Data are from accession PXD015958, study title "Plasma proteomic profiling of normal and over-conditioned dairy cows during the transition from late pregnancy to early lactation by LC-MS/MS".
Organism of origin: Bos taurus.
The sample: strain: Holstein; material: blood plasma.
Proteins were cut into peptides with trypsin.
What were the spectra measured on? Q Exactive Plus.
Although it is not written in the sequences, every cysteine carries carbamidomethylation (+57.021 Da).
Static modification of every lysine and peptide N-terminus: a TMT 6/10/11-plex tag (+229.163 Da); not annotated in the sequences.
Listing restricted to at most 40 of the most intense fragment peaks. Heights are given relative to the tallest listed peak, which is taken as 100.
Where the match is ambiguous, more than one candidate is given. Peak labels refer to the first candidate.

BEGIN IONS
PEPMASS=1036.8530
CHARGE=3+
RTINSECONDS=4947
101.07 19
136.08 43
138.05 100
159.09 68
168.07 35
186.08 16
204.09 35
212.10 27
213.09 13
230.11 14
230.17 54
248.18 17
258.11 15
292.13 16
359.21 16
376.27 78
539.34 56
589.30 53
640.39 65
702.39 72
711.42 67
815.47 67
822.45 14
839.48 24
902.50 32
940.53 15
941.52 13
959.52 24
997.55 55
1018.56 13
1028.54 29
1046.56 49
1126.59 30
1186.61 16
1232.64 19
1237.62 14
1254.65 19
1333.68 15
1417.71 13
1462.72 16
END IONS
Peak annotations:
  101.07 imm(Q)
  136.08 imm(Y)
  159.09 imm(W)
  212.10 int QT-H2O
  230.11 int QT
  230.17 whole tag
  258.11 int EQ
  292.13 int YQ
  359.21 b1
  376.27 y1
  539.34 y2
  589.30 b3
  640.39 y3
  702.39 b4
  711.42 y4
  815.47 b5
  822.45 y5-NH3
  839.48 y5
  902.50 b6
  940.53 y6
  941.52 b7-H2O
  959.52 b7
  997.55 y7
  1018.56 a8
  1028.54 b8-H2O
  1046.56 b8
  1126.59 y8
  1232.64 b9
  1237.62 y9-NH3
  1254.65 y9
  1333.68 b10
  1417.71 y10
  1462.72 b11
Best hit: ETEILSGSWTEQTYQEGTQATYK (near certain)
Molecular formula: C131[13C]8H212N30[15N]2O48
Monoisotopic mass: 3107.5341 Da
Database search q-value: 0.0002
Stretches of unproven order: T2-E3, Q12-T13